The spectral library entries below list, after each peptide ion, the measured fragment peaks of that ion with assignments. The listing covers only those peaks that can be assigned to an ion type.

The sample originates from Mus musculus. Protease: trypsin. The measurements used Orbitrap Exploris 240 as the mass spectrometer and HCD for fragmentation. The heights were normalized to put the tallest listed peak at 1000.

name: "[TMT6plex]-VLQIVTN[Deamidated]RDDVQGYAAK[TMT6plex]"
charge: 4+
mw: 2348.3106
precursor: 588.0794
mz: [136.0737, 143.0793, 230.1662, 301.2392, 329.2338, 376.2699, 442.3155, 447.3054, 518.3416, 570.3721, 635.3632, 683.4510, 692.8726, 738.4228, 742.4069, 782.5201, 806.4353, 806.9335, 826.4323, 834.9459, 835.4462]
intensity: [1000, 56, 396, 78, 121, 555, 208, 692, 489, 353, 63, 235, 904, 173, 161, 58, 171, 201, 68, 266, 343]
assignment: ["Imm-Y", "internal AA", "intact tag", "a1", "b1", "y1", "b2", "y2", "y3", "b3", "b9^2", "b4", "b10^2", "y5", "b11^2", "b5", "b12^2", "b12^2 13C", "b13-NH3^2", "b13^2", "b13^2 13C"]
Probability: 95%